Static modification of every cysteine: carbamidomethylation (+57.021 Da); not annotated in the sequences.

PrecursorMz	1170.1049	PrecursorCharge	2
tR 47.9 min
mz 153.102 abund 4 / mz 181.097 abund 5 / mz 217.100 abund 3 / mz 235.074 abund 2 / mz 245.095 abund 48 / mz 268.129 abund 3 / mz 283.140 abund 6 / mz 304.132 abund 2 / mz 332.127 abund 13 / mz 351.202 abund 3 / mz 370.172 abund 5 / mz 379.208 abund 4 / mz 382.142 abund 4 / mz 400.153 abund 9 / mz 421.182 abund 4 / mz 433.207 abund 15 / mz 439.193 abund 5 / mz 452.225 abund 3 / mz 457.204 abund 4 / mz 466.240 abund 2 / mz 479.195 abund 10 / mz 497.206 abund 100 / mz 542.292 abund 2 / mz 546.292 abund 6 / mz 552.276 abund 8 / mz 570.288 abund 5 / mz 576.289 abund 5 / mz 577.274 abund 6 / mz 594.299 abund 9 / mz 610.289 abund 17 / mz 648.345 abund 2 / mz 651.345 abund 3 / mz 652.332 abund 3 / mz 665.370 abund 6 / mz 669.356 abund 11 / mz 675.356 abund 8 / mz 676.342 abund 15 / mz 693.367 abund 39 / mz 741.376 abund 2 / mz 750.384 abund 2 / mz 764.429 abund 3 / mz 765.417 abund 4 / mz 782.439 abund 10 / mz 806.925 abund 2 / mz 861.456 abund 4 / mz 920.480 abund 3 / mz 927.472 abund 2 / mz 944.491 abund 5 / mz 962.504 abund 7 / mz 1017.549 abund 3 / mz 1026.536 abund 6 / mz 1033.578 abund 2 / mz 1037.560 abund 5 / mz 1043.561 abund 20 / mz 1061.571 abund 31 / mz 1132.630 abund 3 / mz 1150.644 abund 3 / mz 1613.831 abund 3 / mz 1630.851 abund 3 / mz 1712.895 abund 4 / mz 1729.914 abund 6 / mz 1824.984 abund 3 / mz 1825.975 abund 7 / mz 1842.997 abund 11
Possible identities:
1. QLHSQVPATVPANSSIVLPM(ox)SF (0.99)
Formula: C104H167N27O32S; Matched intensity: 82%; Bond coverage: 11 of 21; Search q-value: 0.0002; Specificity: one end was not made by the enzyme; Residues whose order the peaks leave open: Q1-H3, P7-A8, P11-I16, M20-F22
Labelled peaks:
internal PM(ox)-CO	217.100
internal M(ox)S	235.074
internal PM(ox)	245.095
internal PAN	283.140
internal PM(ox)S	332.127
internal PANS	370.172
b(3)	379.208
y(3)-H2O	382.142
y(3)	400.153
y(4)-CH4SO	433.207
internal HSQV	452.225
internal PANSS	457.204
b(4)	466.240
y(4)-H2O	479.195
y(4)	497.206
y(5)-CH4SO	546.292
internal PANSSI	570.288
b(5)-H2O	576.289
b(5)-NH3	577.274
b(5)	594.299
y(5)	610.289
a(6)	665.370
b(6)-H2O	675.356
b(6)-NH3	676.342
b(6)	693.367
b(15)-H2O++	750.384
b(16)-H2O++	806.925
b(8)	861.456
b(9)-H2O	944.491
b(9)	962.504
a(10)	1033.578
b(10)-H2O	1043.561
b(10)	1061.571
b(16)-NH3	1613.831
b(16)	1630.851
b(17)-NH3	1712.895
b(17)	1729.914
b(18)-H2O	1824.984
b(18)-NH3	1825.975
b(18)	1842.997

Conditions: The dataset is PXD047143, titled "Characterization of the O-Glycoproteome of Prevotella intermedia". The sample comes from Prevotella intermedia ATCC 25611 = DSM 20706. The sample: strain: ATCC 25611. Enzyme: trypsin. The instrument in this experiment was Orbitrap Fusion Lumos.